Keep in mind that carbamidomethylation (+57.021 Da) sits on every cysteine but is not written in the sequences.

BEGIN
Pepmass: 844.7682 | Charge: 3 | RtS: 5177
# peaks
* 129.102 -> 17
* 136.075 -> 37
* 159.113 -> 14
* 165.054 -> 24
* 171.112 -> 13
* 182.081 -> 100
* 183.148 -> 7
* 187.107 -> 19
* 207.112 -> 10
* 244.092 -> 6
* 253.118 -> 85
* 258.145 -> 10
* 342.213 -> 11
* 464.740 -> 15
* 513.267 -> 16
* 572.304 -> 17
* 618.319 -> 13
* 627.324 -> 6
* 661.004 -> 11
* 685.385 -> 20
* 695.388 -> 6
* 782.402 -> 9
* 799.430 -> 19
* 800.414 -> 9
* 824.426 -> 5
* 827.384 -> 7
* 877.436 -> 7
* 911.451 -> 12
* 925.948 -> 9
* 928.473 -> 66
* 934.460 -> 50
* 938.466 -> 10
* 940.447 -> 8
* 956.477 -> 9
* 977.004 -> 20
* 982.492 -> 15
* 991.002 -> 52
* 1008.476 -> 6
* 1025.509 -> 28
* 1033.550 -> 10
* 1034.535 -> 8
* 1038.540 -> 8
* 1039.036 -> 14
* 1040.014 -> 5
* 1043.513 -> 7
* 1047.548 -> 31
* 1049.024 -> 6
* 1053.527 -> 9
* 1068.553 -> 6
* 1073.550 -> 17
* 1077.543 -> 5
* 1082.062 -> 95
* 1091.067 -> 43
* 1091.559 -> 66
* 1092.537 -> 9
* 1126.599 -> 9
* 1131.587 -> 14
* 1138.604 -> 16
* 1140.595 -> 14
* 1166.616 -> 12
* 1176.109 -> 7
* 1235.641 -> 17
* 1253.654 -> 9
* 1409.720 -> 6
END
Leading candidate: KNVTELNEPLSNEERNLLSVAY
Probability: 99%
Modified residues: none
Monoisotopic mass: 2531.2867 Da
Bonds covered: 14 of 21
From protein: 14-3-3 protein gamma (YWHAG, P61981)
Position in protein: 28-49
Taxon: Homo sapiens
Observed mass: 2531.283 Da
Order not shown by the fragments: K1-V3, T4-E5, S11-R15
Identified fragments: 182.081 y1 | 253.118 y2 | 342.213 b3 | 572.304 b5 | 685.385 b6 | 799.430 b7 | 928.473 b8 | 464.740 b8++ | 513.267 b9++ | 1138.604 b10 | 877.436 b15++ | 934.460 b16++ | 991.002 b17++ | 1047.548 b18++ | 1091.067 b19++ | 1140.595 b20++ | 1176.109 b21++ | 782.402 b7-NH3 | 911.451 b8-NH3 | 925.948 b16-NH3++ | 982.492 b17-NH3++ | 1038.540 b18-H2O++ | 1039.036 b18-NH3++ | 1082.062 b19-H2O++ | 1131.587 b20-H2O++ | 159.113 SV-CO internal | 171.112 VA internal | 187.107 SV internal | 244.092 NE internal | 258.145 SVA internal | 136.075 immonium Y

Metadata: Biological source: Homo sapiens. Experimental condition: material: frontal cortex; clinical group: Alzheimer's disease. Proteins were proteolysed with Lys-N. Data were collected with HCD fragmentation on Orbitrap Eclipse.